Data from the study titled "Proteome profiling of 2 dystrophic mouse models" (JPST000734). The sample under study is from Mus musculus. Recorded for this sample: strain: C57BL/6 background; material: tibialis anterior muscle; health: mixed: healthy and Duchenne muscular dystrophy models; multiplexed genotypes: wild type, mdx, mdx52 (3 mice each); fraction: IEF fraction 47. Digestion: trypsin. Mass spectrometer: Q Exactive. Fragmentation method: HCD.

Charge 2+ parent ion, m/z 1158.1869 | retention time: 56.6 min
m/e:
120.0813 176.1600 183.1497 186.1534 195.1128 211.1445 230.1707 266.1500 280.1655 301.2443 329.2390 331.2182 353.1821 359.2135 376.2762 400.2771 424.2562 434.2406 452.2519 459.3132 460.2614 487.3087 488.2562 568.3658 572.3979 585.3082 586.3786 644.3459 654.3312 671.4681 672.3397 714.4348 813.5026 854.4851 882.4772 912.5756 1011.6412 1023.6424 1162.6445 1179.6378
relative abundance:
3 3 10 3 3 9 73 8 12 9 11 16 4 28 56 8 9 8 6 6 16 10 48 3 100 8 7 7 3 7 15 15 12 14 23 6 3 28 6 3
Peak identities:
m/z 183.1497: internal PL-CO
m/z 195.1128: internal PP
m/z 211.1445: internal PL
m/z 230.1707: tag ion
m/z 266.1500: internal PPA
m/z 331.2182: a1
m/z 353.1821: internal PPAS
m/z 359.2135: b1
m/z 376.2762: y1
m/z 452.2519: internal PPASV
m/z 460.2614: a2
m/z 488.2562: b2
m/z 572.3979: y3
m/z 585.3082: b3
m/z 644.3459: a4
m/z 654.3312: b4-H2O
m/z 671.4681: y4
m/z 672.3397: b4
m/z 854.4851: a6
m/z 882.4772: b6
m/z 1023.6424: y8
m/z 1179.6378: b9
Peptide call: [TMT6plex]-EEPSPLPLSLPPASVPVK[TMT6plex]
Confidence: very strong, 99%
Calculated monoisotopic mass: 2314.3554 Da; Intensity explained: 78%; Backbone bonds with an ion: 10 of 17; Source protein: Sorbin and SH3 domain containing 2 (Sorbs2, A0A5F8MPQ4); Species: Mus musculus